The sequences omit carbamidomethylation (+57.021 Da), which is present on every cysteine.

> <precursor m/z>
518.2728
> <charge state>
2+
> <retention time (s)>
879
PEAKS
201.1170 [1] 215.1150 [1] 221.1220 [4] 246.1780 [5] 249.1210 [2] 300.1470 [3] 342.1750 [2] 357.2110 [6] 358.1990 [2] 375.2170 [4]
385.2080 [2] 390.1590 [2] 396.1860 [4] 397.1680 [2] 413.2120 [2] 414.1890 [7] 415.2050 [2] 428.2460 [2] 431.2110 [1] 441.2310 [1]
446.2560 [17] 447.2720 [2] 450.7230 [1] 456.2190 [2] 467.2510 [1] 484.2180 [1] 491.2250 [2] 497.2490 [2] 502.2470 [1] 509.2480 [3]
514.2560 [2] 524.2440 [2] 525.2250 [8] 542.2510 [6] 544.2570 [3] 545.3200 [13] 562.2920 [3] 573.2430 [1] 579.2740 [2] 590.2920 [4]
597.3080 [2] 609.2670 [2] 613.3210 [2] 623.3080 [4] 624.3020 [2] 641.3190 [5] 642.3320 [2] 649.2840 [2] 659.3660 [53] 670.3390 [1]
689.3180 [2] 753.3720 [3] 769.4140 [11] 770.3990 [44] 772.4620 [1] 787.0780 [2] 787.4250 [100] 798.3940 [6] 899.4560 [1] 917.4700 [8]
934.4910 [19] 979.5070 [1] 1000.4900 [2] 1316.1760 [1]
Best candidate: TFQNVAEVK, probability 99%
Formula: C46H74N12O15; Share of listed intensity explained: 75%; Backbone bonds with an ion: 7 of 8; Protein match: Uricase (PDIGIT_LOCUS13521, A0A9W4UQQ3); Neutral mass: 1034.531 Da; Residues the ladder does not order: V8-K9
What each peak is: y_2 246.1780, y_3 375.2170, y_4 446.2560, y_5 545.3200, y_6 659.3660, y_7 787.4250, y_8 934.4910, b_2 249.1210, b_4 491.2250, b_5 590.2920, y_3-H2O 357.2110, y_3-NH3 358.1990, y_4-H2O 428.2460, y_4-NH3 2+ 215.1150, y_6-NH3 642.3320, y_7-H2O 769.4140, y_7-NH3 770.3990, y_7-H2O 2+ 385.2080, y_8-NH3 917.4700, a_2 221.1220, a_5 562.2920, int QNV 342.1750, int QNVA 413.2120

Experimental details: Sample: Periconia digitata. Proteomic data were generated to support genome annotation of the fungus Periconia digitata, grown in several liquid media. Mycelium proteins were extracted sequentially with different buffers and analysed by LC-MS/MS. Experimental condition: strain: Y3 (CNCM I-4278); material: mycelium. Peptides were generated by digestion with trypsin. Recorded on timsTOF Pro.